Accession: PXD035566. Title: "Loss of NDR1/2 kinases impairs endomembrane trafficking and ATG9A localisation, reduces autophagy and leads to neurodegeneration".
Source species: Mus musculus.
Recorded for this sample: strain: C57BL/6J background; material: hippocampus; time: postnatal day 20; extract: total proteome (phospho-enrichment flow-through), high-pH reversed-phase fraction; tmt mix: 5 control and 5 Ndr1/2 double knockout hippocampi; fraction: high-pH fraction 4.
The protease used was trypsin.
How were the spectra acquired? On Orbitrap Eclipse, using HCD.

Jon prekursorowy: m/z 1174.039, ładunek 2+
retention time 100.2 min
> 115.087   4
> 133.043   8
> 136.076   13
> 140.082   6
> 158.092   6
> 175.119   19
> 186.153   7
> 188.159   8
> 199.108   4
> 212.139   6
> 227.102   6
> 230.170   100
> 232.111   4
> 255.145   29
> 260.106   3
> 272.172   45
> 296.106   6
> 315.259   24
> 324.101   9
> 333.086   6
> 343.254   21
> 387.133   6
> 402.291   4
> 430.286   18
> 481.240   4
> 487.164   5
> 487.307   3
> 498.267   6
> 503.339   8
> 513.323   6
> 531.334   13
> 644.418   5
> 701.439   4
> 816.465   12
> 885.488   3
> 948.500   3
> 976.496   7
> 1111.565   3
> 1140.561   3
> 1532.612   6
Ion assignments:
175.119 y1
272.172 y2
498.267 y4
343.254 b1
430.286 b2
531.334 b3
644.418 b4
701.439 b5
816.465 b6
976.496 b7
158.092 y1-NH3
255.145 y2-NH3
481.240 y4-NH3
513.323 b3-H2O
315.259 a1
402.291 a2
503.339 a3
948.500 a7
199.108 internal PE-CO
227.102 internal PE
232.111 internal C[+57.0215]V-CO
260.106 internal C[+57.0215]V
296.106 internal C[+57.0215]Y-CO
324.101 internal C[+57.0215]Y
333.086 internal GDC[+57.0215]
387.133 internal C[+57.0215]PE
487.164 internal C[+57.0215]YY
133.043 Imm-C(cam)
136.076 Imm-Y
230.170 cleaved tag
Proposed sequence: [+229.1629]-ISTLGDC[+57.0215]YYC[+57.0215]VAGC[+57.0215]PEPR [99%]
PTMs: a TMT 6/10/11-plex tag on the N-terminus, carbamidomethylation on C7, carbamidomethylation on C10 and carbamidomethylation on C14
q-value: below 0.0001